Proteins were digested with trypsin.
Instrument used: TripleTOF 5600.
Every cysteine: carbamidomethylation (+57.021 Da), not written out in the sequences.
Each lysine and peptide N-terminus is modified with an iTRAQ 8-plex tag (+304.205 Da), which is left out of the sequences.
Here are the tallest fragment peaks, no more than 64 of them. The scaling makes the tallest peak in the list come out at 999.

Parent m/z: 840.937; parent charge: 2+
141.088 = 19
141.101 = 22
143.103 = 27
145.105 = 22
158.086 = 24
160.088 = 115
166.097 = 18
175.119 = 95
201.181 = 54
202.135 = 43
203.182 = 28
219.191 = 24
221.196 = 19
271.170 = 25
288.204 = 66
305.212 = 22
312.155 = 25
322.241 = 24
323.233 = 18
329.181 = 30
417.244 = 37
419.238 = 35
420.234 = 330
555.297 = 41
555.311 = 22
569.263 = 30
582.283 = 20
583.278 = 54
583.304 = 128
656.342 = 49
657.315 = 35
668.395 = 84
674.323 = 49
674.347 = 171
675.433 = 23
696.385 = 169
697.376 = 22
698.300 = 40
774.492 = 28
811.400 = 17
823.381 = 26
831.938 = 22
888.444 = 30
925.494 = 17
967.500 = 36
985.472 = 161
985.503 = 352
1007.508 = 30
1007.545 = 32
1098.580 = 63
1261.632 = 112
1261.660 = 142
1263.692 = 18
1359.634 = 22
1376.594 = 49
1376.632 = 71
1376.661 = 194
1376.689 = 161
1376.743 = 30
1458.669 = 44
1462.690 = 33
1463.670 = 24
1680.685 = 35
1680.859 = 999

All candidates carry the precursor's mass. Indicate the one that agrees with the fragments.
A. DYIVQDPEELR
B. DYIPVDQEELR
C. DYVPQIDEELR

DYIPVDQEELR, labeled B. How many b and y ions match? 9 for A, 12 for B and 7 for C.

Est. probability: 99%
Peak annotations:
mz,ion
175.119,y(1)
288.204,y(2)
305.212,intact tag
312.155,internal-PVD
417.244,y(3)
420.234,b(1)
555.311,a(2)
583.304,b(2)
656.342,y(5)-H2O
657.315,y(5)-NH3
668.395,a(3)
674.347,y(5)
696.385,b(3)
698.300,internal-PVDQEE
831.938,parent-H2O 2+
888.444,y(7)
967.500,y(8)-H2O
985.503,y(8)
1007.545,b(6)
1098.580,y(9)
1261.632,y(10)
1376.661,b(9)-NH3